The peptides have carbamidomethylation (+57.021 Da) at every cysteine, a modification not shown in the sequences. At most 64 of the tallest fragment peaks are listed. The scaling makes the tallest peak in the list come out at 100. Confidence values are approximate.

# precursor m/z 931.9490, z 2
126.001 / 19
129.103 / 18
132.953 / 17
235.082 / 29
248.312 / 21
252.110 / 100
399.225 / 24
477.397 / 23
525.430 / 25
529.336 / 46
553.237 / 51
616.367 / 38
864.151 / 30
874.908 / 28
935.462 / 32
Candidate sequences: {"HNSVDIFDGFDSPLTAK": "90%"}
Chemical formula: C83H123N21O28
Monoisotopic mass: 1861.8846 Da
Error: -0.6 ppm
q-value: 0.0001
Protein: Kinesin-like protein KIF20B isoform X1 (LOC113499871, A0A7E5W7P1)
Organism: Trichoplusia ni
Order taken from the database: H1-N2, S3-D5, I6-D11, P13-K17
Peak labels:
* 529.34 = y5
* 616.37 = y6
* 252.11 = b2
* 553.24 = b5
* 129.10 = y1-H2O
* 235.08 = b2-NH3
* 399.23 = internal-SPLT

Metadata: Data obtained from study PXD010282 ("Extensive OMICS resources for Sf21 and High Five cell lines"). Organisms in this study: Spodoptera frugiperda and Trichoplusia ni. Sample conditions: strain: High Five; material: cells; extract: tryptic peptides, high pH reversed-phase prefractionated; method: MaxQuant Andromeda peak list, HCD FTMS. The protease here was trypsin. Processing: isotope clusters collapsed and converted to charge 1; other peaks left as measured.